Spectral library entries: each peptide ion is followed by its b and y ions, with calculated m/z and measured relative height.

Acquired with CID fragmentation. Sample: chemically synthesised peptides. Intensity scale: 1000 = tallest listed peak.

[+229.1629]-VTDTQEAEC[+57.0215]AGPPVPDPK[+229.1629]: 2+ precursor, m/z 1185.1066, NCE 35
1993.937 20 <b17+>
1896.885 950 <b16+>
1824.900 60 <y15+>
1684.805 530 <b14+>
1595.794 10 <y13+>
1488.684 40 <b12+>
1466.751 30 <y12+>
1395.714 20 <y11+>
1391.631 310 <b11+>
1334.610 260 <b10+>
1266.671 50 <y10+>
1263.572 50 <b9+>
1106.641 40 <y9+>
1103.542 100 <b8+>
1035.604 190 <y8+>
1020.991 10 <y17++>
978.582 180 <y7+>
974.499 70 <b7+>
903.462 50 <b6+>
881.529 20 <y6+>
784.477 20 <y5+>
774.419 40 <b5+>
685.408 290 <y4+>
646.361 20 <b4+>
588.355 20 <y3+>
545.313 90 <b3+>
473.328 1000 <y2+>
376.276 40 <y1+>

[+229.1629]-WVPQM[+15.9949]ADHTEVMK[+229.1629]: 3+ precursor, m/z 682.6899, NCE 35
1088.561 37 <y7+>
1073.529 333 <b7+>
973.534 111 <y6+>
958.502 74 <b6+>
887.465 37 <b5+>
836.475 889 <y5+>
835.897 148 <b12++>
815.910 111 <y12++>
770.377 556 <b11++>
766.376 333 <y11++>
740.429 148 <b4+>
735.427 778 <y4+>
720.843 556 <b10++>
717.850 74 <y10++>
656.321 926 <b9++>
653.820 74 <y9++>
606.385 1000 <y3+>
605.797 259 <b8++>
580.303 74 <y8++>
544.784 74 <y7++>
515.318 556 <b2+>
507.316 778 <y2+>
487.271 481 <y6++>
416.250 148 <b1+>
376.276 259 <y1+>

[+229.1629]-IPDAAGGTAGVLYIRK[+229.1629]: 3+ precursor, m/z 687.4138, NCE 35
1077.698 20 <y7+>
1040.557 20 <b10+>
921.608 20 <y5+>
859.494 1000 <y15++>
842.983 30 <b15++>
811.451 40 <b7+>
808.524 20 <y4+>
754.430 340 <b6+>
753.454 400 <y13++>
717.935 50 <y12++>
697.408 10 <b5+>
682.417 10 <y11++>
653.906 30 <y10++>
645.461 20 <y3+>
626.371 40 <b4+>
574.871 10 <y8++>
555.334 190 <b3+>
539.353 20 <y7++>
532.377 10 <y2+>
376.276 50 <y1+>
343.254 260 <b1+>

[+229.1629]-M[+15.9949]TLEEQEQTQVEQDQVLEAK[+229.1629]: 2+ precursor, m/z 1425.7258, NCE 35
1934.885 305 <b14+>
1873.970 237 <y14+>
1819.858 102 <b13+>
1744.928 254 <y13+>
1691.800 220 <b12+>
1616.869 441 <y12+>
1562.757 339 <b11+>
1515.822 254 <y11+>
1463.689 203 <b10+>
1387.763 525 <y10+>
1335.630 153 <b9+>
1288.695 1000 <y9+>
1237.627 34 <y19++>
1234.582 288 <b8+>
1187.103 17 <y18++>
1159.652 593 <y8+>
1130.561 51 <y17++>
1106.524 288 <b7+>
1066.039 34 <y16++>
1031.593 407 <y7+>
1001.518 34 <y15++>
977.481 153 <b6+>
916.567 831 <y6+>
872.968 17 <y13++>
849.423 169 <b5+>
788.508 153 <y5+>
758.414 51 <y11++>
720.380 136 <b4+>
689.440 559 <y4+>
591.337 51 <b3+>
576.355 322 <y3+>
447.313 288 <y2+>

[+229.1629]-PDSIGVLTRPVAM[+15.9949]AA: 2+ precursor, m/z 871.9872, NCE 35
1301.725 273 <y13+>
1101.609 91 <y11+>
911.540 91 <b7+>
832.435 91 <y8+>
827.463 909 <b14++>
798.456 273 <b6+>
791.945 1000 <b13++>
718.427 182 <b12++>
708.879 182 <y14++>
699.387 182 <b5+>
682.909 91 <b11++>
642.366 182 <b4+>
584.848 91 <b9++>
529.282 91 <b3+>
442.250 455 <b2+>

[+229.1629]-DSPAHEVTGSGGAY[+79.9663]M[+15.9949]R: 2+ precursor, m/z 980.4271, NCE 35
1785.735 170 <b15+>
1638.700 20 <b14+>
1615.657 870 <y15+>
1528.625 250 <y14+>
1431.572 250 <y13+>
1395.670 130 <b13+>
1360.535 160 <y12+>
1324.633 70 <b12+>
1267.612 210 <b11+>
1223.476 140 <y11+>
1210.590 220 <b10+>
1123.558 190 <b9+>
1094.434 290 <y10+>
1066.537 230 <b8+>
995.365 250 <y9+>
965.489 410 <b7+>
894.318 800 <y8+>
893.371 140 <b15++>
866.421 780 <b6+>
837.296 160 <y7+>
819.854 130 <b14++>
808.332 320 <y15++>
764.816 10 <y14++>
750.264 260 <y6+>
737.378 470 <b5+>
716.290 30 <y13++>
698.339 110 <b13++>
693.243 160 <y5+>
680.771 70 <y12++>
662.820 20 <b12++>
612.242 10 <y11++>
605.799 80 <b10++>
600.319 340 <b4+>
565.184 110 <y3+>
529.282 110 <b3+>
432.229 320 <b2+>
345.197 1000 <b1+>
322.154 40 <y2+>

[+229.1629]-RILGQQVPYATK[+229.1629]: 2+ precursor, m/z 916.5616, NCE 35
1456.847 120 <b11+>
1446.852 90 <y11+>
1355.800 170 <b10+>
1333.768 60 <y10+>
1284.763 80 <b9+>
1220.684 110 <y9+>
1163.662 20 <y8+>
1121.699 20 <b8+>
1035.604 50 <y7+>
1024.646 470 <b7+>
925.578 90 <b6+>
907.545 820 <y6+>
808.477 1000 <y5+>
797.519 70 <b5+>
728.927 40 <b11++>
711.424 50 <y4+>
678.404 30 <b10++>
669.461 30 <b4+>
642.885 20 <b9++>
612.439 30 <b3+>
561.353 10 <b8++>
548.361 120 <y3+>
512.827 20 <b7++>
499.355 20 <b2+>
477.323 200 <y2+>
463.293 10 <b6++>
454.276 20 <y6++>
386.271 70 <b1+>
376.276 180 <y1+>

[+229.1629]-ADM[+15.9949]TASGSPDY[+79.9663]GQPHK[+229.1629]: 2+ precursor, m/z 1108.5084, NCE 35
1915.809 20 <y15+>
1840.741 160 <b15+>
1800.783 370 <y14+>
1703.682 70 <b14+>
1653.747 40 <y13+>
1606.629 420 <b13+>
1552.699 90 <y12+>
1481.662 340 <y11+>
1478.571 20 <b12+>
1421.549 100 <b11+>
1394.630 170 <y10+>
1337.609 90 <y9+>
1250.577 540 <y8+>
1178.520 850 <b10+>
1153.524 150 <y7+>
1063.493 140 <b9+>
1038.497 830 <y6+>
966.440 510 <b8+>
958.408 390 <y15++>
920.874 40 <b15++>
900.895 90 <y14++>
879.408 190 <b7+>
827.377 30 <y13++>
822.386 160 <b6+>
795.467 230 <y5+>
776.853 60 <y12++>
738.446 10 <y4+>
735.354 250 <b5+>
697.819 20 <y10++>
664.317 90 <b4+>
610.387 1000 <y3+>
563.270 70 <b3+>
513.335 80 <y2+>
416.234 620 <b2+>
376.276 220 <y1+>

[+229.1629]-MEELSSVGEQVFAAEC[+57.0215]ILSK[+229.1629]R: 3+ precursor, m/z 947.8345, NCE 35
1936.052 21 <y15+>
1836.889 138 <b15+>
1707.846 43 <b14+>
1650.920 53 <y12+>
1636.809 96 <b13+>
1565.772 117 <b12+>
1522.861 106 <y11+>
1423.793 511 <y10+>
1418.703 309 <b11+>
1334.192 713 <b20++>
1319.635 298 <b10+>
1276.724 479 <y9+>
1241.146 542 <y20++>
1205.687 564 <y8+>
1191.576 372 <b9+>
1176.625 542 <y19++>
1134.650 319 <y7+>
1062.534 170 <b8+>
1012.046 383 <y16++>
1005.512 798 <b7+>
968.530 245 <y15++>
918.996 1000 <y14++>
906.444 372 <b6+>
890.485 234 <y13++>
845.577 117 <y5+>
825.964 351 <y12++>
819.412 532 <b5+>
761.934 96 <y11++>
732.380 724 <b4+>
712.400 266 <y10++>
638.866 96 <y9++>
619.296 873 <b3+>
603.347 117 <y8++>
567.829 53 <y7++>
532.377 117 <y2+>
490.253 330 <b2+>
423.292 32 <y5++>
366.750 53 <y4++>
361.211 149 <b1+>

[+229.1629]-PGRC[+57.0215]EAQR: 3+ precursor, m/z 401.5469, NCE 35
514.761 50 <b7++>
450.732 33 <b6++>
415.213 17 <b5++>
384.244 1000 <b2+>
374.215 33 <y3+>

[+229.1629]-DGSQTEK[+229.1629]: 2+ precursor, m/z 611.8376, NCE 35
878.478 970 <y6+>
847.399 680 <b6+>
821.457 320 <y5+>
734.425 200 <y4+>
718.357 380 <b5+>
617.309 150 <b4+>
606.366 160 <y3+>
505.318 230 <y2+>
489.251 320 <b3+>
411.232 60 <y5++>
402.219 190 <b2+>
376.276 1000 <y1+>
345.197 690 <b1+>

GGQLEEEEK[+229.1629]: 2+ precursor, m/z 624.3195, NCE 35
1133.589 30 <y7+>
1005.530 140 <y6+>
892.446 500 <y5+>
872.363 510 <b8+>
763.404 840 <y4+>
743.321 310 <b7+>
634.361 570 <y3+>
614.278 1000 <b6+>
595.809 180 <y8++>
567.298 130 <y7++>
505.318 650 <y2+>
503.269 120 <y6++>
485.235 280 <b5+>
446.727 20 <y5++>
376.276 800 <y1+>
356.193 160 <b4+>
243.109 160 <b3+>

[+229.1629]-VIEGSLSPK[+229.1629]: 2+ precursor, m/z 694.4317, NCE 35
1059.625 630 <y8+>
1012.588 30 <b8+>
946.541 420 <y7+>
915.535 690 <b7+>
828.503 350 <b6+>
817.498 670 <y6+>
760.477 120 <y5+>
715.419 280 <b5+>
673.445 180 <y4+>
628.387 150 <b4+>
571.365 580 <b3+>
560.361 380 <y3+>
530.316 10 <y8++>
473.774 40 <y7++>
473.328 1000 <y2+>
442.323 290 <b2+>
376.276 220 <y1+>
329.239 430 <b1+>